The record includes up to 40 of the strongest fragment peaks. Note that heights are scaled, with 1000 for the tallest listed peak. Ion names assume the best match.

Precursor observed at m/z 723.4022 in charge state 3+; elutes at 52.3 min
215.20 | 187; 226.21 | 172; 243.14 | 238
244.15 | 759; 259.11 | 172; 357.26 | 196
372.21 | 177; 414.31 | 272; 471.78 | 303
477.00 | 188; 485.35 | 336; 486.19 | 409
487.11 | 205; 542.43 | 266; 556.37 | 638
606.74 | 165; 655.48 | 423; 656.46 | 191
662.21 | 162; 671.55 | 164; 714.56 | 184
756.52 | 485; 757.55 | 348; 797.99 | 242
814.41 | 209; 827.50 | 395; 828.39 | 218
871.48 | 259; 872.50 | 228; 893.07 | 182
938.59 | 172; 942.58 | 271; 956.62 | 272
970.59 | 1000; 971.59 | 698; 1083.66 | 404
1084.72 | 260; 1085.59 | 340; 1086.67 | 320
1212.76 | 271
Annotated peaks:
mz,ion
244.15,y2 +PK
357.26,y3 +L
414.31,y4 +G
485.35,y5 +A
243.14,y5^2
556.37,y6 +A
655.48,y7 +V
756.52,y8 +T
827.50,y9 +A
956.62,y10 +E
1085.59,y11 +E
814.41,b7
871.48,b8 +G
970.59,b9 +V
486.19,b9^2
1083.66,b10 +I
542.43,b10^2
1212.76,b11 +E
606.74,b11^2
671.55,b12^2 +E
226.21,y2-H2O
938.59,y10-H2O
797.99,b15-H2O^2
942.58,a9
656.46,y7 isotope
828.39,y9 isotope
971.59,b9 isotope
1084.72,b10 isotope
Hits:
#1 ETNRVLTGVIEEATVAAGLPK (very strong, 99%)
Molecular formula: C94H162N26O32
Calculated mass: 2167.1848 Da
Error: -0.0 ppm
Cleavages seen: 13 of 20
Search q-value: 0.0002
From protein: Gamma-glutamyl phosphate reductase (proA, B8I6T0)
Precursor neutral mass: 2167.185 Da
Stretches of unproven order: E1-T7, P20-K21

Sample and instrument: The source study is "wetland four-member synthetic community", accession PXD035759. Sample details: organism: Ruminiclostridium cellulolyticum + Desulfovibrio vulgaris + Methanospirillum hungatei + Methanosaeta concilii; strain: H10 + Hildenborough + JF-1 + GP6; material: cells (quad-culture cell pellet); medium: modified VM medium with 10 g/L cellulose. The protease here was trypsin. Spectra from LTQ Orbitrap Elite, fragmentation method HCD. The fragment scans are low resolution (about ±0.5 m/z).